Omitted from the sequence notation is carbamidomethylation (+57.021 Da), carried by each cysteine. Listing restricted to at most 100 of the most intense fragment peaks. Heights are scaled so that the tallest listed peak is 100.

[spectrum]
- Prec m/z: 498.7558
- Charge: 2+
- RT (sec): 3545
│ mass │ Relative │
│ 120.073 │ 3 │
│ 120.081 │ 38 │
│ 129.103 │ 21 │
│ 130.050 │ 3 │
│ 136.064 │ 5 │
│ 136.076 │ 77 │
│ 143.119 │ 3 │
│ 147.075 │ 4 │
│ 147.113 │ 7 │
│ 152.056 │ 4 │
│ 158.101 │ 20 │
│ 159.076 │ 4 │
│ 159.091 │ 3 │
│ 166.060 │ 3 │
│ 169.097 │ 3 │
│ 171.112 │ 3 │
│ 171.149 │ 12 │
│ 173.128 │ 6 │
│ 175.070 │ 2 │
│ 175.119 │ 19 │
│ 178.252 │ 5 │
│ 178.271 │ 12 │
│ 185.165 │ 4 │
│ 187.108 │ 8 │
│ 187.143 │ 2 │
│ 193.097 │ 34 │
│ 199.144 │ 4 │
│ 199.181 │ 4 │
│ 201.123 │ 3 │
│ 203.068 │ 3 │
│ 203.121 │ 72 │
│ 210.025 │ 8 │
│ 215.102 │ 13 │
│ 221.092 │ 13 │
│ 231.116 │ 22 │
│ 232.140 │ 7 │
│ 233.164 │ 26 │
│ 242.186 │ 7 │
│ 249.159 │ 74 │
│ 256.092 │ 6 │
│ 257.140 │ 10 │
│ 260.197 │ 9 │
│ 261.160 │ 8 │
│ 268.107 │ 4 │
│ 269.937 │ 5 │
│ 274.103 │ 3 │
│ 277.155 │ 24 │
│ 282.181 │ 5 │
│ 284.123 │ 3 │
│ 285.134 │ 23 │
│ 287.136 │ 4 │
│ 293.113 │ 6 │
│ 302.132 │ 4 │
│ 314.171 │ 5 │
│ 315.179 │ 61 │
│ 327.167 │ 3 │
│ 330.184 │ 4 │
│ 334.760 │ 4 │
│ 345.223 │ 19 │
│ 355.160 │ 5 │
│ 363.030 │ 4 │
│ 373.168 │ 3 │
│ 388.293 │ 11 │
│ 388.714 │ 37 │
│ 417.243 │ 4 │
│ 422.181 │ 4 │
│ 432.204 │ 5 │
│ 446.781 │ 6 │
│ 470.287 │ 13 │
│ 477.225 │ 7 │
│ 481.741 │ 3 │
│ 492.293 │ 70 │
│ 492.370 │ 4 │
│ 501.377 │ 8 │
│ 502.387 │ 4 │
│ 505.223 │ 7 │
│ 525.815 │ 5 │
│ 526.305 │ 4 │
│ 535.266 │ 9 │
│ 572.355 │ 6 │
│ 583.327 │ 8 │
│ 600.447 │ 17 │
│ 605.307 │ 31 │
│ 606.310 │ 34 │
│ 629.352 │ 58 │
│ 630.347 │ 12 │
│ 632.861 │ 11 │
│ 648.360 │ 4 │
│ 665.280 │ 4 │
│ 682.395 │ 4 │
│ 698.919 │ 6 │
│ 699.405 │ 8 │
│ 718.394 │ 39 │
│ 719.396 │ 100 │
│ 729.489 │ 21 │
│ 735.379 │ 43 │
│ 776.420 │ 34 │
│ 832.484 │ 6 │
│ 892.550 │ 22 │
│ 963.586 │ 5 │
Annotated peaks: y1 +R (175.12) | y2 +G (232.14) | y3 +I (345.22) | y4 +F (492.29) | y5 +H (629.35) | y5²⁺ (315.18) | y6 +F (776.42) | y6²⁺ (388.71) | b2 +GY (221.09) | b4 +FH (505.22) | a2 (193.10) | a4 (477.23) | int FHF (432.20) | imm F (120.08) | imm Y (136.08)
Top candidate: GYFHFIGR
Estimated confidence: 0.99
Not ruled out: none
Molecular formula: C49H65N13O10 | Cleavages seen: 6 of 7 | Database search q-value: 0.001 | Protein: Acyl-coenzyme A synthetase ACSM2, mitochondrial (Acsm2, Q8K0L3) | Protein positions: 455-462 | Taxon: Mus musculus | Order not shown by the fragments: G1-Y2

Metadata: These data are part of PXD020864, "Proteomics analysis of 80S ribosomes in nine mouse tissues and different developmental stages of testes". Sample source (organism): Mus musculus. Recorded for this sample: material: kidney; time: adult; extract: 80S ribosome (monosome) proteins. Digestion protease: trypsin. Spectra were recorded on Orbitrap Fusion Lumos using HCD fragmentation.